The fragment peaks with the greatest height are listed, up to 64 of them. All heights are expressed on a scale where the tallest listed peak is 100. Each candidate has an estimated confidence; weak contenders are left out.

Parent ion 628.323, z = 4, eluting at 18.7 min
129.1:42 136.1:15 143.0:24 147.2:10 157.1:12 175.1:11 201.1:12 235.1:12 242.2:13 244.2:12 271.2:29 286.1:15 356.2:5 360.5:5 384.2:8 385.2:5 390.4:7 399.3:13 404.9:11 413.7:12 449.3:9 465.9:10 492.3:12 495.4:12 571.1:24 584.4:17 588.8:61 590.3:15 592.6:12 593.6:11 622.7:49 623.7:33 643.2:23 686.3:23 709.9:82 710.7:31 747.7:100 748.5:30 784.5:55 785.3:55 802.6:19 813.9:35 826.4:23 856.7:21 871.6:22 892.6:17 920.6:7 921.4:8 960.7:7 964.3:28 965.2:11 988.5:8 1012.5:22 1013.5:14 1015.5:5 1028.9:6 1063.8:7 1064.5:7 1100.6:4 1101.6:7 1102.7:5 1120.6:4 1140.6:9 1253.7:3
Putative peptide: AAQLAESKTDELIKDAPTTQHDK
Confidence: firm, 99%
Intensity explained: 47% | Bond coverage: 15 of 22 | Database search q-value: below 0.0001 | Species: Mus musculus | Neutral mass: 2509.263 Da
Fragment assignments: y1 (147.2), y3 (399.3), y7 (826.4), y7++ (413.7), y8++ (449.3), y9 (1012.5), y10 (1140.6), y11 (1253.7), y15++ (856.7), y16++ (920.6), y17++ (964.3), y17+++ (643.2), y19++ (1064.5), y19+++ (709.9), y20++ (1120.6), y20+++ (747.7), y22+++ (813.9), b2 (143.0), b3 (271.2), b4 (384.2), b6 (584.4), b10 (1015.5), y1-H2O (129.1), y2-H2O (244.2), y18+++ or b13++ (686.3), y9 isotope (1013.5)

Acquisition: The sample was sourced from Mus musculus. Sample details: strain: TX1072 female embryonic stem cell line or derived clone; material: embryonic stem cell nuclear extract; extract: anti-FLAG immunoprecipitation, on-bead digest. Proteolysis was carried out with trypsin. Instrument: Orbitrap Fusion, HCD. Fragment tolerance: 0.5 m/z.